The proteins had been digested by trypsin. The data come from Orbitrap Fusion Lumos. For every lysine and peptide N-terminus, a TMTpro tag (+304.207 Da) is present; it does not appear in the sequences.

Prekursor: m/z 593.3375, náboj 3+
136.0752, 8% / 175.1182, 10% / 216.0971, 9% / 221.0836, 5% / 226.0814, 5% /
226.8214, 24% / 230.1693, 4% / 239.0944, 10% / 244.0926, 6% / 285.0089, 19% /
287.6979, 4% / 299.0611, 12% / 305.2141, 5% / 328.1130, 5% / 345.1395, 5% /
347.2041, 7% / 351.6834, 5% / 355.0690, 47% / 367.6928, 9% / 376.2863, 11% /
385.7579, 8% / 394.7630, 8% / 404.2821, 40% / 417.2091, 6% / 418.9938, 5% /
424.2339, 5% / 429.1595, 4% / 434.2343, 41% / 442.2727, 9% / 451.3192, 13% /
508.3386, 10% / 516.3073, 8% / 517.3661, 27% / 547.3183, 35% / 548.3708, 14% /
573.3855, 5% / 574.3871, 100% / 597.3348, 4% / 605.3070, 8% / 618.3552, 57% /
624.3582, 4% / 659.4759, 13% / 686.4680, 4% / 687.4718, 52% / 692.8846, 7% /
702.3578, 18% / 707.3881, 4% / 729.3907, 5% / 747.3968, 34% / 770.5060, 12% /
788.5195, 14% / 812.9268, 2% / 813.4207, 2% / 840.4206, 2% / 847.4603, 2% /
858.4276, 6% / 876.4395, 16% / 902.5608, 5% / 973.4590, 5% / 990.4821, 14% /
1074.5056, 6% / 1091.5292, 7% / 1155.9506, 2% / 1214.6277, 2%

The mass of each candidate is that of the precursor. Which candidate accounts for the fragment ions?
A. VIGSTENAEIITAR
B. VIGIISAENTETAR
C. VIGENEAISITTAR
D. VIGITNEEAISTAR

The answer is VIGITNEEAISTAR, option D. The matched b and y ions number 5 for A, 7 for B, 5 for C and 15 for D.

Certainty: confident
Ion assignments: 175.1182 is y(1), 216.0971 is internal TN, 226.0814 is internal NE-H2O, 244.0926 is internal NE, 305.2141 is intact tag, 345.1395 is internal TNE, 347.2041 is y(3), 376.2863 is a(1), 404.2821 is b(1), 417.2091 is y(4)-NH3, 434.2343 is y(4), 517.3661 is b(2), 547.3183 is y(5), 574.3871 is b(3), 618.3552 is y(6), 659.4759 is a(4), 687.4718 is b(4), 729.3907 is y(7)-H2O, 747.3968 is y(7), 770.5060 is b(5)-H2O, 788.5195 is b(5), 858.4276 is y(8)-H2O, 876.4395 is y(8), 902.5608 is b(6), 973.4590 is y(9)-NH3, 990.4821 is y(9), 1074.5056 is y(10)-NH3, 1091.5292 is y(10)